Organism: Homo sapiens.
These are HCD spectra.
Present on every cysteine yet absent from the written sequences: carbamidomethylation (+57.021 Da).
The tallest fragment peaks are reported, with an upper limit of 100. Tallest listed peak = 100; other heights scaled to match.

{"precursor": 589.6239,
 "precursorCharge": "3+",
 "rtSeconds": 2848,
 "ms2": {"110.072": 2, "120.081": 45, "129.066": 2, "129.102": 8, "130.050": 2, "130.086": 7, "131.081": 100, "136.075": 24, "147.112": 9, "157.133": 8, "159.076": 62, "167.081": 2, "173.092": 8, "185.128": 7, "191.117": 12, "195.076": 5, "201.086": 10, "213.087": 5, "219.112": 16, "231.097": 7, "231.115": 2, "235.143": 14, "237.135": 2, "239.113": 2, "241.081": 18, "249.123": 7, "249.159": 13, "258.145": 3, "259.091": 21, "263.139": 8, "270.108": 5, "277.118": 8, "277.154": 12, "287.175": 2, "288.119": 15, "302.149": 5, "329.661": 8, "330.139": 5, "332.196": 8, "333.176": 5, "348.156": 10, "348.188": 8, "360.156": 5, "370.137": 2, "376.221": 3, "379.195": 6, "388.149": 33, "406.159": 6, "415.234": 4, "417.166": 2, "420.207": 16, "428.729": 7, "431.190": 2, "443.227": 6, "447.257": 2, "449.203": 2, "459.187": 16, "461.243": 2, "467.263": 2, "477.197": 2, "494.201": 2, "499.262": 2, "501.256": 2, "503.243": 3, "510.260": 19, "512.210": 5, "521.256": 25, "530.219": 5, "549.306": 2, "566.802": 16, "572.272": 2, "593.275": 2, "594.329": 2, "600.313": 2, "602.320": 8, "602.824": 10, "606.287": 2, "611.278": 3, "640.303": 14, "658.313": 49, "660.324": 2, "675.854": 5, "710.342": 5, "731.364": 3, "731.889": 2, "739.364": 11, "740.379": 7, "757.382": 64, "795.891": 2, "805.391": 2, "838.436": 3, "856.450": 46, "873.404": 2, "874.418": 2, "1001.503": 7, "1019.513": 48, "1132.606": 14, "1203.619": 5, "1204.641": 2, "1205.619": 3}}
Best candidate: SAEEFALYVVHTSGEK
Certainty: 99%
Modified residues: none | Molecular formula: C79H119N19O27 | Matched intensity: 86% | Bonds covered: 13 of 15 | Protein's organism: Homo sapiens | Order not shown by the fragments: S1-A2, G14-E15
Fragment assignments: 131.081: a2; 757.382: y7; 159.076: b2; 658.313: y6; 1019.513: y9; 856.450: y8; 120.081: imm(F); 388.149: int EEF-H2O; 521.256: y5; 136.075: imm(Y); 259.091: int EE; 510.260: y9^2+; 241.081: int EE-H2O; 420.207: y4; 566.802: y10^2+; 219.112: int FA; 288.119: b3; 1132.606: y10; 640.303: y6-H2O; 235.143: int YV-CO; 249.159: int LY-CO; 277.154: int LY; 191.117: int FA-CO; 201.086: int AE; 602.824: y11^2+ isotope; 348.156: int EFA; 147.112: y1; 332.196: int FAL; 329.661: y6^2+; 263.139: int YV; 157.133: int AL-CO; 602.320: y11^2+; 129.102: y1-H2O; 277.118: int EF; 173.092: int AE-CO; 185.128: int AL; 428.729: y8^2+; 130.086: y1-NH3; 1001.503: y9-H2O; 231.097: int EE-CO; 740.379: y13^2+; 249.123: int EF-CO; 379.195: y7^2+; 406.159: int EEF; 270.108: b3-H2O; 333.176: y3; 675.854: y12^2+; 838.436: y8-H2O; 376.221: int LYV; 258.145: y2-H2O; 731.364: y13-H2O^2+; 503.243: y5-H2O; 237.135: int VH; 110.072: imm(H); 239.113: int HT; 477.197: int AEEF; 447.257: int ALYV; 795.891: y14-H2O^2+; 501.256: y9-H2O^2+; 499.262: int YVVH